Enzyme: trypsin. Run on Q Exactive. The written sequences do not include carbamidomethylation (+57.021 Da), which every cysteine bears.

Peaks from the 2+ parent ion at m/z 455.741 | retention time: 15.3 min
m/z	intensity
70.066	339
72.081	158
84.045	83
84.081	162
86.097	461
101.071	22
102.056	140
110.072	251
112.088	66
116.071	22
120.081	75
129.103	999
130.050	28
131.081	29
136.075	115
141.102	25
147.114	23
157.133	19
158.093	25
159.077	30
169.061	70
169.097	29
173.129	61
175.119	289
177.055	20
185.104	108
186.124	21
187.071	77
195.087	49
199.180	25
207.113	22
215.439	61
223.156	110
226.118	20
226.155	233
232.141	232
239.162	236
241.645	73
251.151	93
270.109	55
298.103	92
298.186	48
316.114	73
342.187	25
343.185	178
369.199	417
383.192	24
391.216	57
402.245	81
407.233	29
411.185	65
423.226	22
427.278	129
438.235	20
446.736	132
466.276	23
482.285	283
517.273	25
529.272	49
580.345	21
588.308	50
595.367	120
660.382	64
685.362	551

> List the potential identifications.
EGELLHGR (99%)

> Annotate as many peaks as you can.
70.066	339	none
72.081	158	none
84.045	83	immonium E-H2O
84.081	162	none
86.097	461	immonium L/I
101.071	22	none
102.056	140	a1
110.072	251	immonium H
112.088	66	immonium R-NH3
116.071	22	none
120.081	75	none
129.103	999	none
130.050	28	none
131.081	29	none
136.075	115	none
141.102	25	none
147.114	23	none
157.133	19	none
158.093	25	y1-NH3
159.077	30	a2
169.061	70	b2-H2O
169.097	29	none
173.129	61	none
175.119	289	y1
177.055	20	none
185.104	108	none
186.124	21	none
187.071	77	b2
195.087	49	none
199.180	25	none
207.113	22	none
215.439	61	none
223.156	110	none
226.118	20	none
226.155	233	none
232.141	232	y2
239.162	236	none
241.645	73	y4++
251.151	93	none
270.109	55	none
298.103	92	b3-H2O
298.186	48	y5++
316.114	73	b3
342.187	25	none
343.185	178	none
369.199	417	y3
383.192	24	none
391.216	57	y7++
402.245	81	none
407.233	29	none
411.185	65	b4-H2O
423.226	22	none
427.278	129	none
438.235	20	none
446.736	132	prec-H2O++
466.276	23	none
482.285	283	y4
517.273	25	none
529.272	49	none
580.345	21	none
588.308	50	none
595.367	120	y5
660.382	64	none
685.362	551	none

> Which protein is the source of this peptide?
Calcineurin-like phosphoesterase domain-containing protein (FRAAL3006, Q0RLF4), residues 27 to 34.